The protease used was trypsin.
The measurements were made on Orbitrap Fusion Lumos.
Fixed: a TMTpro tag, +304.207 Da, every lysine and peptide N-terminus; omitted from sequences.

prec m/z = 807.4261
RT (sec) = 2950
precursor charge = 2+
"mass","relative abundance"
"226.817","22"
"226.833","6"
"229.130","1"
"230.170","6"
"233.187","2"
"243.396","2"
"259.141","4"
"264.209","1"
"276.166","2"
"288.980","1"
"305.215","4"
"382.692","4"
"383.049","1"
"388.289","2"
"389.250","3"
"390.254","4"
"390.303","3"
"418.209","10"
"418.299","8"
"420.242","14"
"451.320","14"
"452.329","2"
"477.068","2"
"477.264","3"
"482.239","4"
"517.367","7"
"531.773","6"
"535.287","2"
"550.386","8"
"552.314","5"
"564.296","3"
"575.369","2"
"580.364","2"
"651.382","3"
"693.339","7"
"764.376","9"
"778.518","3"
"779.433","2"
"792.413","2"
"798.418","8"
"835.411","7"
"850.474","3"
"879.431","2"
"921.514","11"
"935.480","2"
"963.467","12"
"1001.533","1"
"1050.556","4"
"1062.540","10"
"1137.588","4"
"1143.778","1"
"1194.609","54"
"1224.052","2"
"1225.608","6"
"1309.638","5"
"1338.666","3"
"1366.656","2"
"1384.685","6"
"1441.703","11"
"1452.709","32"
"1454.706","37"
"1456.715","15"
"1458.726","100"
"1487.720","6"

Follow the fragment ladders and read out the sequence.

For precursor m/z 807.4261 and charge 2+: neutral mass 1612.838 Da.

With water plus a proton (19.018) as the starting point, the y ladder from the C-terminus reads:
y2 276.166: +257.148 = a gap that could be R + T
y3 389.250: +113.084 = L/I
y4 552.314: +163.064 = Y
y5 651.382: +99.068 = V
y6 779.433: +128.051 = Q
y7 850.474: +71.041 = A
y8 921.514: +71.040 = A
y9 1050.556: +129.042 = E
y10 1137.588: +87.032 = S
y11 1194.609: +57.021 = G
Remaining mass between the last y ion and MH+: 419.24 = D with the terminal +304.21

Beginning at a proton (1.007), read the b ions from the N-terminus:
b1 420.242: +419.235 = D with the terminal +304.21
b2 477.264: +57.022 = G
b3 564.296: +87.032 = S
b4 693.339: +129.043 = E
b5 764.376: +71.037 = A
b6 835.411: +71.035 = A
b7 963.467: +128.056 = Q
b8 1062.540: +99.073 = V
b9 1225.608: +163.068 = Y
Spacing between the final b ion and MH+ minus water: 370.23 = a gap (residues unknown)

These singly charged ions give only part of the sequence: DGSEAAQVYL[257.148]. Each L may be isoleucine.

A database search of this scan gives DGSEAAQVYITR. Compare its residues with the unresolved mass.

257.148 Da is TR, whose residues add up to 257.149.
The whole peptide comes to 1612.838 Da, against 1612.838 measured.

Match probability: 99%
Ion assignments:
259.14,y2-NH3
276.17,y2
305.22,whole tag
389.25,y3
420.24,b1
477.26,b2
535.29,y4-NH3
552.31,y4
564.30,b3
651.38,y5
693.34,b4
764.38,b5
779.43,y6
798.42,parent-H2O++
835.41,b6
850.47,y7
921.51,y8
935.48,a7
963.47,b7
1050.56,y9
1062.54,b8
1137.59,y10
1194.61,y11
1225.61,b9